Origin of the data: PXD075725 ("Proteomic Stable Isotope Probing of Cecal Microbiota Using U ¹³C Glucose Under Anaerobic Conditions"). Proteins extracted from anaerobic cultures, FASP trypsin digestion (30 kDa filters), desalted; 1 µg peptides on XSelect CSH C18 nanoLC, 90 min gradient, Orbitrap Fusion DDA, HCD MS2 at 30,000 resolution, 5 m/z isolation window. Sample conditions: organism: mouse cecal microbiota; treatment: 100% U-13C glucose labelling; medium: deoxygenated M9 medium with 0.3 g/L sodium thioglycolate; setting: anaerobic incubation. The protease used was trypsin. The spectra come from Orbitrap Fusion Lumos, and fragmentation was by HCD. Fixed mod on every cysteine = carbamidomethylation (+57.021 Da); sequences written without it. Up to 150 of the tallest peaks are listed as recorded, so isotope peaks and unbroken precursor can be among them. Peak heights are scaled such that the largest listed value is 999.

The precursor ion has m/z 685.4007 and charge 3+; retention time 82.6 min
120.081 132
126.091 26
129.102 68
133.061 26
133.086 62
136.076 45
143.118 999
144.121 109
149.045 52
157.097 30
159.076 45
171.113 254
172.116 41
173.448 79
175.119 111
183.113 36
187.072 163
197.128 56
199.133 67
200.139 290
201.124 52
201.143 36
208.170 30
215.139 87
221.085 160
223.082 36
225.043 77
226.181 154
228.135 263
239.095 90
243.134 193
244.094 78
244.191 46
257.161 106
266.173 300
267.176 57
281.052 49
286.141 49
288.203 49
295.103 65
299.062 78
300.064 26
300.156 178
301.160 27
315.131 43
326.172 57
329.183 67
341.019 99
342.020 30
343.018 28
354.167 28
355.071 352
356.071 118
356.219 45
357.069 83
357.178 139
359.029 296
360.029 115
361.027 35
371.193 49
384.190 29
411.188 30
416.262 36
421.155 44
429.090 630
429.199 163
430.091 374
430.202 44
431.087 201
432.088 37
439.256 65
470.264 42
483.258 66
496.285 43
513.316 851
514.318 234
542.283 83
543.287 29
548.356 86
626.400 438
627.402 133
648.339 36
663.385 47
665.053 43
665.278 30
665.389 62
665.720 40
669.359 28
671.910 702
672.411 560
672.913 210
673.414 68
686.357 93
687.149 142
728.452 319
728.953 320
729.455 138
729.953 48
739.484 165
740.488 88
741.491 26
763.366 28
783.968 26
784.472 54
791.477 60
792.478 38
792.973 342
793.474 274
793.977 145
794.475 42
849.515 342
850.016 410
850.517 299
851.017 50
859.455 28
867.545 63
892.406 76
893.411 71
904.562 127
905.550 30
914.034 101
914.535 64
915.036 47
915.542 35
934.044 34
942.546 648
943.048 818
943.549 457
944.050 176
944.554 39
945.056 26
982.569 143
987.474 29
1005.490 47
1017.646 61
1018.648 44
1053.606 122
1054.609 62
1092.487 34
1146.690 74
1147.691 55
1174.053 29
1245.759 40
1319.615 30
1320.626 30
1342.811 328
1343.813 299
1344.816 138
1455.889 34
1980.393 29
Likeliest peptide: AVGELELPVEILKDFLIR, probability 0.99
Modifications: none; Calculated monoisotopic mass: 2053.1823 Da; Explained intensity: 59%; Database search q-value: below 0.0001; Neutral mass: 2053.180 Da
Interpreted peaks: 143.118: a2 | 943.048: y16^2+ M+1 | 671.910: y11^2+ | 942.546: y16^2+ | 672.411: y11^2+ M+1 | 943.549: y16^2+ M+2 | 850.016: y14^2+ M+1 | 792.973: y13^2+ | 849.515: y14^2+ | 1342.811: y11 | 728.953: y12^2+ M+1 | 728.452: y12^2+ | 1343.813: y11 M+1 | 850.517: y14^2+ M+2 | 200.139: a3 | 793.474: y13^2+ M+1 | 228.135: b3 | 171.113: b2 | 672.913: y11^2+ M+2 | 243.134: int(EL) | 300.156: int(GEL) | 944.050: y16^2+ M+3 | 187.072: int(GE) | 429.199: int(GELE) | 793.977: y13^2+ M+2 | 357.178: b4 | 1344.816: y11 M+2 | 729.455: y12^2+ M+2 | 120.081: imm(F) | 904.562: y7 | 175.119: y1 | 144.121: a2 M+1 | 914.034: y15^2+ | 215.139: int(EL-CO) | 548.356: y4 | 1146.690: y9 | 673.414: y11^2+ M+3 | 129.102: int(VG-CO) | 329.183: a4 | 439.256: int(ELPV) | 914.535: y15^2+ M+1 | 1017.646: y8 | 791.477: y6 | 326.172: int(PVE) | 197.128: int(PV) | 1147.691: y9 M+1 | 851.017: y14^2+ M+3 | 288.203: y2 | 286.141: int(VGE) | 729.953: y12^2+ M+3 | 663.385: y5 | 915.036: y15^2+ M+2 | 159.076: int(GE-CO) | 356.219: int(LEL) | 430.202: int(GELE) M+1 | 1018.648: y8 M+1 | 794.475: y13^2+ M+3 | 470.264: b5 | 172.116: b2 M+1 | 1245.759: y10 | 792.478: y6 M+1 | 201.143: a3 M+1 | 915.542: y15^2+ M+3 | 1455.889: y12 | 157.097: int(VG) | 301.160: int(GEL) M+1 | 783.968: y13-H2O^2+